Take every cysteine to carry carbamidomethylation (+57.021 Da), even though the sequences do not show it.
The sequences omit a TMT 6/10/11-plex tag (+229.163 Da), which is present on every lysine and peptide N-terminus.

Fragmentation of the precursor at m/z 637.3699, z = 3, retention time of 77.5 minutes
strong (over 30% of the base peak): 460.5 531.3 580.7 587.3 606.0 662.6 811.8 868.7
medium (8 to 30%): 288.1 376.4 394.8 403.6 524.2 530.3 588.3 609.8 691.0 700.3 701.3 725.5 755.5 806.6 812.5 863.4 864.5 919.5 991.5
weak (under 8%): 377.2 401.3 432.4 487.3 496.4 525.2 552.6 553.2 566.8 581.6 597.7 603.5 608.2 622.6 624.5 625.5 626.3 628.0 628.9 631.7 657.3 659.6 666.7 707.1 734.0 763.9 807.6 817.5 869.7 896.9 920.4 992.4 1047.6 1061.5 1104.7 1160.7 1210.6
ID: YNVTVIQYIGELLR (prob. 99%)
Modifications: only the fixed ones; Molecular formula: C86[13C]4H145N20[15N]O24; Mass error: +0.1 ppm; Bonds covered: 9 of 13; Neutral mass: 1909.088 Da; Residues whose order the peaks leave open: Y1-V5
Annotated peaks: y2 288.1, y3 401.3, y7(2+) 432.4, b6(2+) 460.5, y8(2+) 496.4, b7(2+) 524.2, y4 530.3, y5 587.3, b8(2+) 606.0, b9(2+) 662.6, b10(2+) 691.0, y6 700.3, y6 iso1 701.3, b11(2+) 755.5, b12(2+) 811.8, y7 863.4, y7 iso1 864.5, b13(2+) 868.7, b6 919.5, b6 iso1 920.4, y8 991.5, y8 iso1 992.4, b7 1047.6, y9 1104.7, b8 1210.6

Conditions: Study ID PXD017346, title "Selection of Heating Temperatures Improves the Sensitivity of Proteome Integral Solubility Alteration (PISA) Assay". The sample was sourced from Homo sapiens. Sample details: material: cell line lysate. Protease used: trypsin. MS/MS on Orbitrap Fusion, fragmentation by CID. The fragment scans are low resolution (about ±0.5 m/z).